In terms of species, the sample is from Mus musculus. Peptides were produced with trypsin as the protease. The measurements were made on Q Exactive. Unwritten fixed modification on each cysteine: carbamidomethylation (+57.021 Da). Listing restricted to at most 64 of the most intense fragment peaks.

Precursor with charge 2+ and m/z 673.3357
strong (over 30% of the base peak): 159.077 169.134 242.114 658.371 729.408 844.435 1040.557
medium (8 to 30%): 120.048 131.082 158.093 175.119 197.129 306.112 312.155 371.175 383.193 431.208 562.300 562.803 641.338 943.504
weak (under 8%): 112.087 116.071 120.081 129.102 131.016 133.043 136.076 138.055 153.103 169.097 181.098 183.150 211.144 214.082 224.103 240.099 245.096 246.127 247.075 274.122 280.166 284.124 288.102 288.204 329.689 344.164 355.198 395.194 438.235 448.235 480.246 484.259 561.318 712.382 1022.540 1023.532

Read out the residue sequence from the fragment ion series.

Converting the precursor at m/z 673.3357 (2+) to neutral mass gives 1344.657 Da.

y ladder from the C-terminus, baseline water + proton = 19.018:
y1 175.119: +156.101 = R
y2 288.204: +113.085 = L/I
y3 448.235: +160.031 = C(+57.02)
y4 561.318: +113.083 = L/I
y5 658.371: +97.053 = P
y6 729.408: +71.037 = A
y7 844.435: +115.027 = D
y8 943.504: +99.069 = V
y9 1040.557: +97.053 = P
MH+ - last y ion: 305.11 = a gap, not read here

b ladder, starting at 1.007 for a proton, read from the N-terminus:
b2 159.077: +158.070 = a gap that could be A + S, or G + T
b3 306.112: +147.035 = M(+15.99)

That gives {158.070}M[Oxidation]PVDAPLCLR; these steps do not settle the rest. Read L as L or I.

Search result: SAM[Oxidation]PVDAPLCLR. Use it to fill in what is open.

158.070 = SA (calculated 158.069)
Its calculated mass is 1344.653 Da, and the precursor gives 1344.657.

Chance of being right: 99%
Explained peaks: 112.09 is immonium R-NH3, 131.08 is a(2), 133.04 is immonium C(cam), 158.09 is y(1)-NH3, 159.08 is b(2), 169.10 is int. AP, 169.13 is int. PV-CO, 175.12 is y(1), 183.15 is int. PL-CO, 197.13 is int. PV, 211.14 is int. PL, 242.11 is b(3)-CH4SO, 245.10 is int. M[Oxidation]P, 246.13 is int. LC-CO, 274.12 is int. LC, 284.12 is int. DAP, 288.10 is b(3)-H2O, 288.20 is y(2), 306.11 is b(3), 312.16 is int. PVD, 344.16 is int. M[Oxidation]PV, 371.18 is int. PLC, 383.19 is int. PVDA, 431.21 is y(3)-NH3, 438.24 is b(5)-CH4SO, 448.24 is y(3), 480.25 is int. PVDAP, 484.26 is int. PLCL, 561.32 is y(4), 641.34 is y(5)-NH3, 658.37 is y(5), 712.38 is y(6)-NH3, 729.41 is y(6), 844.44 is y(7), 943.50 is y(8), 1022.54 is y(9)-H2O, 1023.53 is y(9)-NH3, 1040.56 is y(9)